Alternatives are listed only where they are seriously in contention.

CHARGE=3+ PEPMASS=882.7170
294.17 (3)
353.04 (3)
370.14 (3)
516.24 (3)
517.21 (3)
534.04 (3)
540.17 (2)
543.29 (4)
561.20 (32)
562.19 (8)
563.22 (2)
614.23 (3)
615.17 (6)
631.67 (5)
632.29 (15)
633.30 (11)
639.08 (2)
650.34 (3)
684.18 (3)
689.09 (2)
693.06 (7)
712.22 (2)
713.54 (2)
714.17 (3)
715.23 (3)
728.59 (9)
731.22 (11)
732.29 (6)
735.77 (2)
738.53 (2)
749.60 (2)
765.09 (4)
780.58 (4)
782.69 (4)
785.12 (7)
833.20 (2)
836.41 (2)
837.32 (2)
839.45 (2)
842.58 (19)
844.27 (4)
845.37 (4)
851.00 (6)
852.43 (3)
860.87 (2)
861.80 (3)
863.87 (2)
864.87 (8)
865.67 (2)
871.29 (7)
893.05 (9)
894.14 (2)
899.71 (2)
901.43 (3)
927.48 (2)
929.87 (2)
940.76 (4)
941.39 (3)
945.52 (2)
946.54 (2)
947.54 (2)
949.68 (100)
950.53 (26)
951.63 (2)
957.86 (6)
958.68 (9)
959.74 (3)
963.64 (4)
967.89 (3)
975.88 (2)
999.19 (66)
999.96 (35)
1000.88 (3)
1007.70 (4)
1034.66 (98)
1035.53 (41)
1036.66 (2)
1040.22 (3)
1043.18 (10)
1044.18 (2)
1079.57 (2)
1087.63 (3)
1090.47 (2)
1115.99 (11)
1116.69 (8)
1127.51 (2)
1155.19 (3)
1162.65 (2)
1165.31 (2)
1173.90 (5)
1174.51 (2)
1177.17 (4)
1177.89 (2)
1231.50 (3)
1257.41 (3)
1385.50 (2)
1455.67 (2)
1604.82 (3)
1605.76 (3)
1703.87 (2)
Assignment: unknown

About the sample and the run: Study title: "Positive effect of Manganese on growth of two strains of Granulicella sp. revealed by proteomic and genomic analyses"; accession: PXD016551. Sample organism: Granulicella sp. Sample details: strain: WH15; genome: CP042596; material: cells (cytosolic protein extract); time: day 4 of growth; medium: PSYL5 medium. The proteins were cleaved with trypsin. For these measurements the instrument was LTQ Orbitrap Velos and fragmentation was done by CID. Fragment m/z values are accurate only to about 0.5.